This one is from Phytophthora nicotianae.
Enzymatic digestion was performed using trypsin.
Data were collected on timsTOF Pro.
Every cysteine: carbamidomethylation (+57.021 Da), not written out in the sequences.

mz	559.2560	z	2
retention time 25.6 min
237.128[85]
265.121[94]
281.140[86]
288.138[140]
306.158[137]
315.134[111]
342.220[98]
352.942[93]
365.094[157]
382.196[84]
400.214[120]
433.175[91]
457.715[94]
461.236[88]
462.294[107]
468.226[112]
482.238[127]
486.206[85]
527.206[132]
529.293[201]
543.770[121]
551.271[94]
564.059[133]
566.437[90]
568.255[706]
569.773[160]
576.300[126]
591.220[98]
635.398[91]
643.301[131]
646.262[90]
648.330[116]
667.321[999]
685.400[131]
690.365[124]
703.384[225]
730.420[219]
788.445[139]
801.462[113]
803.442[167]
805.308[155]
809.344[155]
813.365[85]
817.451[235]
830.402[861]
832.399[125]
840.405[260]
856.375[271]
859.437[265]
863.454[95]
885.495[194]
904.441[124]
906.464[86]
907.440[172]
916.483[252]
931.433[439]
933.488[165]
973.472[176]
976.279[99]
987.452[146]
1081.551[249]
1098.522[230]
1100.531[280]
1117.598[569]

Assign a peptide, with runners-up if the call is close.
GETYVFDMR
Conf.: very strong, 98%

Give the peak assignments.
y2 at 306.158, b4-H2O at 433.175, y4 at 568.255, y5 at 667.321, y6-NH3 at 813.365, y7 at 931.433

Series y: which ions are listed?
y2, y4, y5 and y7.

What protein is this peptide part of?
Pentatricopeptide repeat-containing protein (AM587_10012861, A0A0W8CRC7), residues 541 to 549; the same sequence is also encoded elsewhere (other genes: 2).

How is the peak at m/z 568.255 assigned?
The annotation at m/z 568.255 is y4, which stands for the last 4 residues (FDMR), charge 1+.